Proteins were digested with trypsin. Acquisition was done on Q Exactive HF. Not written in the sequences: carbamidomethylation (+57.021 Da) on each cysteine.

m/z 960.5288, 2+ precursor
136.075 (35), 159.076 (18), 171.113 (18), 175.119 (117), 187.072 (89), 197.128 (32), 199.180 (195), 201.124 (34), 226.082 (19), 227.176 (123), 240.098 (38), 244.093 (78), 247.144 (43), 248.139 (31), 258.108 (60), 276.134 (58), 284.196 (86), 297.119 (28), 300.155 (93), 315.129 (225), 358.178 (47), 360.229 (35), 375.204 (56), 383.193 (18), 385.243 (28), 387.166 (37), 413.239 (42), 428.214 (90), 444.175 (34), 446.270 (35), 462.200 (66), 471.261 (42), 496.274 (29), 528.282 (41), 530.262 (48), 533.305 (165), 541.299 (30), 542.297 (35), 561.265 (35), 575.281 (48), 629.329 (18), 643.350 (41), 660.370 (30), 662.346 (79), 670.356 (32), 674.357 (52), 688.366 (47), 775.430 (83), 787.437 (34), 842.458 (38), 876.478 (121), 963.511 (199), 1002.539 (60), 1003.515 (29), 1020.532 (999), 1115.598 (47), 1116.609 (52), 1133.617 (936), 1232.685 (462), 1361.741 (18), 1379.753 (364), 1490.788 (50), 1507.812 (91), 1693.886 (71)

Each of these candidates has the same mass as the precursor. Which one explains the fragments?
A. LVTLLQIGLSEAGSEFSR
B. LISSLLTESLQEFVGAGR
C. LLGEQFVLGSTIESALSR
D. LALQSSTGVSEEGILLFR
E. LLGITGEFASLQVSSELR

Answer: C (LLGEQFVLGSTIESALSR). Count of matched b and y ions: 1 for A, 3 for B, 19 for C, 1 for D and 4 for E.

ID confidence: 99%
Identified fragments: 159.076 is int SA, 171.113 is int LG, 175.119 is y1, 187.072 is int GE, 199.180 is a2, 201.124 is int LS, 227.176 is b2, 240.098 is int EQ-18, 247.144 is int FV, 248.139 is int QF-28, 258.108 is int EQ, 276.134 is int QF, 284.196 is b3, 297.119 is int GEQ-18, 300.155 is int LGE, 315.129 is int GEQ, 360.229 is int FVL, 375.204 is int QFV, 385.243 is a4, 413.239 is b4, 428.214 is int LGEQ, 446.270 is y4, 462.200 is int GEQF, 533.305 is y5, 541.299 is b5, 660.370 is a6, 662.346 is y6, 670.356 is b6-18, 688.366 is b6, 775.430 is y7, 787.437 is b7, 876.478 is y8, 963.511 is y9, 1003.515 is y10-17, 1020.532 is y10, 1115.598 is y11-18, 1116.609 is y11-18 M+1, 1133.617 is y11, 1232.685 is y12, 1361.741 is y13-18, 1379.753 is y13, 1490.788 is y14-17, 1507.812 is y14, 1693.886 is y16